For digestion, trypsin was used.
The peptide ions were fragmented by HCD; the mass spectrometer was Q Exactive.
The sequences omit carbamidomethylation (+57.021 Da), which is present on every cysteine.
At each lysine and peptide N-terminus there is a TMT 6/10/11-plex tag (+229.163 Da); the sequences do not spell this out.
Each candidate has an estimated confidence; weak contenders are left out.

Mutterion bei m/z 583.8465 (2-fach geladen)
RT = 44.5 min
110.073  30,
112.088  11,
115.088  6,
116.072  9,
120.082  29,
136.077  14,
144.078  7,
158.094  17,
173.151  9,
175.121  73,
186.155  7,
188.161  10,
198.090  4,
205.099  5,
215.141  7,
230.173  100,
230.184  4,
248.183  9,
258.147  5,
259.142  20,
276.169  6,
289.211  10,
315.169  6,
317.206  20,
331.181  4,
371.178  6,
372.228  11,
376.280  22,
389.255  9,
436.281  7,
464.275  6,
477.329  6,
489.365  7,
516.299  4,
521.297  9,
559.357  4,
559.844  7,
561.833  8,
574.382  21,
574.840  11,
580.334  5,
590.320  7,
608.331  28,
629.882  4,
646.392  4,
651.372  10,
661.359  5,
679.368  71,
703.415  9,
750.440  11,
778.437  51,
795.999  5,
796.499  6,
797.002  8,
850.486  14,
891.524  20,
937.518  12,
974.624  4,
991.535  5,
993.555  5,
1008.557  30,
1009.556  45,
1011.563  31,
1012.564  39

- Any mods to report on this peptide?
  Nope.

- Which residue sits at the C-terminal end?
  R = arginine.

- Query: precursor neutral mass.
  1165.678 Da, where the mass equals 2 times (m/z − 1.00728).

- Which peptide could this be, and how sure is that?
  {"SFGSAVLTR": "near certain"}

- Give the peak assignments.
  imm. R-17 112.088, imm. F 120.082, y(1)-17 158.094, y(1) 175.121, int(FG) 205.099, int(LT) 215.141, intact tag 230.173, int(SAV) 258.147, y(2)-17 259.142, y(2) 276.169, a(1) 289.211, int(GSAV) 315.169, b(1) 317.206, y(3)-17 372.228, y(3) 389.255, a(2) 436.281, b(2) 464.275, b(3) 521.297, y(5) 559.357, precursor-18^2+ 574.840, a(4) 580.334, b(4)-18 590.320, b(4) 608.331, y(6) 646.392, a(5) 651.372, b(5)-18 661.359, b(5) 679.368, y(7) 703.415, a(6) 750.440, b(6) 778.437, y(8) 850.486, b(7) 891.524

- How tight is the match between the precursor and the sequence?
  The error is +10.8 ppm, given a calculated m/z of 583.8402.

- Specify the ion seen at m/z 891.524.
  mz=891.524; ion=b(7); description=the first 7 residues (SFGSAVL), charge 1+

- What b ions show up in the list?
  b1, b2, b3, b4, b5, b6 and b7.

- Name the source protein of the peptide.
  Aquaporin-1 (Aqp1, Q02013, Mus musculus), residues 196 to 204.